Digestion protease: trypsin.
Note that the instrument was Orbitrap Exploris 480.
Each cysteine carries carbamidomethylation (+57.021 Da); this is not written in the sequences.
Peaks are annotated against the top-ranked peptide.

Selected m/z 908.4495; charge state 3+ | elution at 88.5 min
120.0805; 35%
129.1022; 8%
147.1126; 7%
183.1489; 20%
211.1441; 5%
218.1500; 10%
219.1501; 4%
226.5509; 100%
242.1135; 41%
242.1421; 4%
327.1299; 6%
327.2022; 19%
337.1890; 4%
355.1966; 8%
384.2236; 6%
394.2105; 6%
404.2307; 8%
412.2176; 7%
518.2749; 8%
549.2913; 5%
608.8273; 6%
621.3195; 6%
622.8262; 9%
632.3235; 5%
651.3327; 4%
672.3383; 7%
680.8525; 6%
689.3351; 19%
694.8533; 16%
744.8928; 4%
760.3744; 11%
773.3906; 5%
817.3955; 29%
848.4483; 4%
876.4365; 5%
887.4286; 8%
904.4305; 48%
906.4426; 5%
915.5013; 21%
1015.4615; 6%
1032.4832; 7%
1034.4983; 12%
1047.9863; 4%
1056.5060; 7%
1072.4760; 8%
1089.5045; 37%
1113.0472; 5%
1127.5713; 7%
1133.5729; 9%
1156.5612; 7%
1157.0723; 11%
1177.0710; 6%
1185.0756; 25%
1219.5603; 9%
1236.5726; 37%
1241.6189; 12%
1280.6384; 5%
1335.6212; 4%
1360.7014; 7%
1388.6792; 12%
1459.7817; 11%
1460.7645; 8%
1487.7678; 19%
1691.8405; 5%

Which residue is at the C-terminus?
Residue: lysine (K).

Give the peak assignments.
904.43 → y9
242.11 → b3
1236.57 → y12
1089.50 → y11
120.08 → imm F
817.40 → y8
1185.08 → y22 2+
915.50 → b9
183.15 → internal PL-CO
1487.77 → b14
327.20 → a4
689.34 → y6
694.85 → b13 2+
1241.62 → b12
1388.68 → b13
1157.07 → y21 2+ iso1
760.37 → y7
218.15 → y2
1219.56 → y12-NH3
355.20 → b4
1072.48 → y11-NH3
404.23 → y3
129.10 → y1-H2O
518.27 → y4
1056.51 → y19 2+
1156.56 → y21 2+
1127.57 → b11
1032.48 → y10
147.11 → y1
412.22 → b5
1360.70 → a13
327.13 → internal PDN
394.21 → b5-H2O
1015.46 → y10-NH3
621.32 → b12 2+
384.22 → a5
211.14 → internal PL
632.32 → y5
1691.84 → b16
1113.05 → y20 2+
337.19 → b4-H2O
1047.99 → y19-NH3 2+

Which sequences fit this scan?
  SGPLGSLFRPDNFVFGQSGAGNNWAK | 0.99

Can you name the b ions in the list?
b3, b4, b5, b9, b11, b12, b13, b14 and b16.

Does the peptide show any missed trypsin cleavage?
No, none.

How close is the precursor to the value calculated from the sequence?
Computed m/z 908.4490, giving +0.5 ppm error.

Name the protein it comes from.
Tubulin beta chain (DAEQUDRAFT_731138, A0A165MI46, Daedalea quercina), residues 78 to 103; it is shared, with other genes numbering 1.